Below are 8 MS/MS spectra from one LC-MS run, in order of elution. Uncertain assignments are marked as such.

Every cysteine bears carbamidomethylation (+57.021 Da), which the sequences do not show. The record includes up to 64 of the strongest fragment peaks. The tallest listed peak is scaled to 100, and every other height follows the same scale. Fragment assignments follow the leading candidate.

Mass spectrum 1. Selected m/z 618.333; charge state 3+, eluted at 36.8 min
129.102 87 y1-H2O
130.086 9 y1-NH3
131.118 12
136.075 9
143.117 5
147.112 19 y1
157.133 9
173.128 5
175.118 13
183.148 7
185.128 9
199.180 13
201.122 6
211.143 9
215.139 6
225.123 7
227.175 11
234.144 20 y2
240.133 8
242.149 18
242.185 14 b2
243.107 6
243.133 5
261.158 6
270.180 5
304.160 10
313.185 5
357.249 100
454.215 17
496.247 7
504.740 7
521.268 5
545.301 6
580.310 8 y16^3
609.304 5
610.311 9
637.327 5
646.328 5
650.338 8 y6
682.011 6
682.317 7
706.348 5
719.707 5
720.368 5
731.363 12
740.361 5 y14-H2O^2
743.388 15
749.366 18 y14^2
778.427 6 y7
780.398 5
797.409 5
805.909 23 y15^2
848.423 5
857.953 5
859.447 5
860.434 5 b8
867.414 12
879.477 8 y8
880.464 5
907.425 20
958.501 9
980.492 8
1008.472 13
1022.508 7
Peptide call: IKISTDSDITKTSIDSK as its M+1 isotope
Conf.: 99%
PTMs: none
Monoisotopic mass: 1850.9837 Da
Share of listed intensity explained: 31%
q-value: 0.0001
Order taken from the database: S4-D8, T12-D15

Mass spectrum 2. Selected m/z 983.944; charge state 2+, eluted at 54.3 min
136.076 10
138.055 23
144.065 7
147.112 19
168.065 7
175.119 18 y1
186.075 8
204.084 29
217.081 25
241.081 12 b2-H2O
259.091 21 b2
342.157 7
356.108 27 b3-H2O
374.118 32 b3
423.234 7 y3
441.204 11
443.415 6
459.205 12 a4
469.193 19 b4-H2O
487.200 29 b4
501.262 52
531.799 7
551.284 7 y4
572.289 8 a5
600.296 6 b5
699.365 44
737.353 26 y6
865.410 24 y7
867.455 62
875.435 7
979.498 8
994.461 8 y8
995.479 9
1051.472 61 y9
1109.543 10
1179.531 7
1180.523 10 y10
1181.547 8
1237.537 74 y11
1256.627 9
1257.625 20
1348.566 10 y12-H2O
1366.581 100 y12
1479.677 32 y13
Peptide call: EEDLIEGEGEQGEQTFR as its M+1 isotope
Conf.: 99%
PTMs: none
Monoisotopic mass: 1964.8599 Da
Share of listed intensity explained: 58%
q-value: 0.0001
Order taken from the database: G12-E13, T15-F16

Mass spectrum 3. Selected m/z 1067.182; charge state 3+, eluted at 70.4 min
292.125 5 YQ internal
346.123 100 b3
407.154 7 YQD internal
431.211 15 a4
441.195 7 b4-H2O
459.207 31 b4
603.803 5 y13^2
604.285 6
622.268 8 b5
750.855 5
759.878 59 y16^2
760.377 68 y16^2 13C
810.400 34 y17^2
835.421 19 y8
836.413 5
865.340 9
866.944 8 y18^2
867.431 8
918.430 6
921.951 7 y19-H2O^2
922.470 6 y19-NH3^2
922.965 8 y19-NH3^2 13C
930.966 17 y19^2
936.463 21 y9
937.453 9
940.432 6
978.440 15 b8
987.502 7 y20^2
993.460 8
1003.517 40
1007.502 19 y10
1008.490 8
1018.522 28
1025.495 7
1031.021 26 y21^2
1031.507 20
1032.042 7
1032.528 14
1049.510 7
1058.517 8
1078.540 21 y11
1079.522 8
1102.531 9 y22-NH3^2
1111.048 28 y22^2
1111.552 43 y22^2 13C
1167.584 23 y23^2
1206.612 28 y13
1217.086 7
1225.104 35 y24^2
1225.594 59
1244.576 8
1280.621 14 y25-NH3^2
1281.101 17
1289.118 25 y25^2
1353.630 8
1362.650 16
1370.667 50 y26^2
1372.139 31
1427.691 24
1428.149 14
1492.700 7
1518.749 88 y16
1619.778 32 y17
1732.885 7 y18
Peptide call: SEEIYQDLCSLQLTPSQGAAATSTTGGEKR as its M+1 isotope
Conf.: 99%
PTMs: only the fixed ones
Monoisotopic mass: 3197.5147 Da
Share of listed intensity explained: 69%
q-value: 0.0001
Order taken from the database: S1-E3, P15-Q17, G18-A19, S23-R30

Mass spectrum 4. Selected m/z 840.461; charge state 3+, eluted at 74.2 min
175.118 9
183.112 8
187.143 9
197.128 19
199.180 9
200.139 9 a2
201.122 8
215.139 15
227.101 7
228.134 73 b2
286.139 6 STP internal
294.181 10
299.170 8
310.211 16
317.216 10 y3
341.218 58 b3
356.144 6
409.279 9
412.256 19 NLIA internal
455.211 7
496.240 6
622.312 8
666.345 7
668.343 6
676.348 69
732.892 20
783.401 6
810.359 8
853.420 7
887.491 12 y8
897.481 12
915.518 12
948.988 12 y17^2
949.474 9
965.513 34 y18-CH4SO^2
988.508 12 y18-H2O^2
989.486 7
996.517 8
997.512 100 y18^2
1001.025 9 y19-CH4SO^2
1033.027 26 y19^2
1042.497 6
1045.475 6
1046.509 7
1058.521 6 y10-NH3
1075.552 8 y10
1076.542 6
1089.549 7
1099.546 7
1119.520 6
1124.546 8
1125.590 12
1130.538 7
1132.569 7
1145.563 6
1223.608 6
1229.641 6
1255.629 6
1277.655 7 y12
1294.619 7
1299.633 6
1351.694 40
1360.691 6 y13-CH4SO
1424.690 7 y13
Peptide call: INLIAPPLYVM[Oxidation]TTSTPEKTDGLK as its M+1 isotope
Conf.: 90%
PTMs: oxidation on M11
Monoisotopic mass: 2517.3400 Da
Share of listed intensity explained: 46%
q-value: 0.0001
Order taken from the database: I1-N2, P7-V10, S14-T15, P16-D20, G21-K23

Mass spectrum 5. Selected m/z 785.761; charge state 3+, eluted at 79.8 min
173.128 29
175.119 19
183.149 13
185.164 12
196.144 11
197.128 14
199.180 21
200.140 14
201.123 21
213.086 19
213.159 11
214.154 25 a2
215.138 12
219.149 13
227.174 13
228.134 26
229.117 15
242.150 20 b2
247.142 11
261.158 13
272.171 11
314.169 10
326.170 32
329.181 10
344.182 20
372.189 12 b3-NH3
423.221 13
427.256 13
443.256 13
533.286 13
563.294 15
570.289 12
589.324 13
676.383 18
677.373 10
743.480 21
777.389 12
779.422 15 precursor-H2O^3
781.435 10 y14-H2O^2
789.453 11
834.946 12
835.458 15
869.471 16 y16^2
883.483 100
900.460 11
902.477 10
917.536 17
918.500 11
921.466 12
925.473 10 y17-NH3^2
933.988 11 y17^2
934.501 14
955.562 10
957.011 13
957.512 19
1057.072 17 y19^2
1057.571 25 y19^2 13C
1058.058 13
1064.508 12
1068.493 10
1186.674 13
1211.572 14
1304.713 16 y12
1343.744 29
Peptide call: QIFVEGTFKGYESPAVVILEK as its M+1 isotope
Conf.: 45%
Not ruled out: another sequence or form, probability 55%

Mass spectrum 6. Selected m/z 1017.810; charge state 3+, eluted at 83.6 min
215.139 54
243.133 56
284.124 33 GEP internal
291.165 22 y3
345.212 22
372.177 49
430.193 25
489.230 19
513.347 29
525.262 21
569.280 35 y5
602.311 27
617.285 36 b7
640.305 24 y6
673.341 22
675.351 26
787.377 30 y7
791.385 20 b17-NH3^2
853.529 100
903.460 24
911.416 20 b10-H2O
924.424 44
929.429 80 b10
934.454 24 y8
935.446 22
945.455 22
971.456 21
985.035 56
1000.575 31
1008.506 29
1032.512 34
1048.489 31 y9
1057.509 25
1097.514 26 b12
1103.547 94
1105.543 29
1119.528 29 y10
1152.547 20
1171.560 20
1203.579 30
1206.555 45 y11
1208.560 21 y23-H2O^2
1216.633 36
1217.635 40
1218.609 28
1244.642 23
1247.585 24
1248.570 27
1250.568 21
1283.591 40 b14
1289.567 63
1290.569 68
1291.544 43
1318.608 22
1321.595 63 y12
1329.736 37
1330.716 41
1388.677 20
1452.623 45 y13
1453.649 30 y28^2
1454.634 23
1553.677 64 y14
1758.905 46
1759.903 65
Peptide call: GSTGKGEPSQPADATLTMDSANFFAMFSGK as its M+1 isotope
Conf.: 99%
PTMs: none
Monoisotopic mass: 3049.3797 Da
Share of listed intensity explained: 31%
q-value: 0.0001
Order taken from the database: G1-S2, T3-E7, P8-Q10, P11-A12, D13-A14, T15-L16, M26-F27, S28-K30

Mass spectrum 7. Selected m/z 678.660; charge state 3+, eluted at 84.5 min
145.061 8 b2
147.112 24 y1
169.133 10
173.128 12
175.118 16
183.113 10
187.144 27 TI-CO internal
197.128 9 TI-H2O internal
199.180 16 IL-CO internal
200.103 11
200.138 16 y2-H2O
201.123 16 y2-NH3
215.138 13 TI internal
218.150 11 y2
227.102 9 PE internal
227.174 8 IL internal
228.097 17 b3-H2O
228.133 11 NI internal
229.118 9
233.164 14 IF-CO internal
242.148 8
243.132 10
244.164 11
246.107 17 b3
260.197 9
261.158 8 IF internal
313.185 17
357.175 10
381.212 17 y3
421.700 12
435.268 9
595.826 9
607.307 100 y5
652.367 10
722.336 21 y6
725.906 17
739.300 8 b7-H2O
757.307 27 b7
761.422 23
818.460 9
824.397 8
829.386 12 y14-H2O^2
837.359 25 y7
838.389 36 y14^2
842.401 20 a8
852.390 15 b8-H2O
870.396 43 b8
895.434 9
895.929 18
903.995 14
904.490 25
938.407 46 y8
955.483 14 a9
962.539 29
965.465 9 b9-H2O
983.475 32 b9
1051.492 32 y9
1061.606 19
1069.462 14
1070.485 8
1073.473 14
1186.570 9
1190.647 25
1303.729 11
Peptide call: SGTIFDNILLTDDPEYAK, carrying a sodium ion in place of a proton (+21.982 Da) at an undetermined site
Conf.: 90%

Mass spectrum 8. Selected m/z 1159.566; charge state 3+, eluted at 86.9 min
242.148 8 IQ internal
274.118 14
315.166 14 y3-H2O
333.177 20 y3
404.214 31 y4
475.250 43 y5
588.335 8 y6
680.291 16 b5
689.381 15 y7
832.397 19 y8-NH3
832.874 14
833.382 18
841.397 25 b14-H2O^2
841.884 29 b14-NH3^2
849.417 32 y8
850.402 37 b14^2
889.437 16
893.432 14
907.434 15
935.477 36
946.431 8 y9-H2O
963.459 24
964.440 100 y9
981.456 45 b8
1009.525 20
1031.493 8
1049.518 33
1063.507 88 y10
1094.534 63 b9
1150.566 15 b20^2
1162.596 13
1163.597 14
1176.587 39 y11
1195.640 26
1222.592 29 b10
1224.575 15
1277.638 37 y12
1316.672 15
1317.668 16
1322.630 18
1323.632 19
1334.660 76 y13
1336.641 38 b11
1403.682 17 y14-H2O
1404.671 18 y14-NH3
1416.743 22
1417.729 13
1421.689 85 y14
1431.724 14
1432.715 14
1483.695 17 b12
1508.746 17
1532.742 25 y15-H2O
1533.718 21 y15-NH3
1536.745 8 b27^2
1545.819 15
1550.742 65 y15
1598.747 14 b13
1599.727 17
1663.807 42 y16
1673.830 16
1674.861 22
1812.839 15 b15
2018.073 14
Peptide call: WNNHQSTIIQNFDTLLESGTLVDCTLAAEGK as its M+1 isotope
Conf.: 99%
PTMs: only the fixed ones
Monoisotopic mass: 3474.6725 Da
Share of listed intensity explained: 70%
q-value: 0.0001
Order taken from the database: W1-Q5, S6-I8, E29-K31

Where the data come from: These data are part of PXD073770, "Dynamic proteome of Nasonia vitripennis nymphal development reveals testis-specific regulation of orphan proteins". The sample was obtained from Nasonia vitripennis. Protease used: trypsin. Run on Q Exactive HF.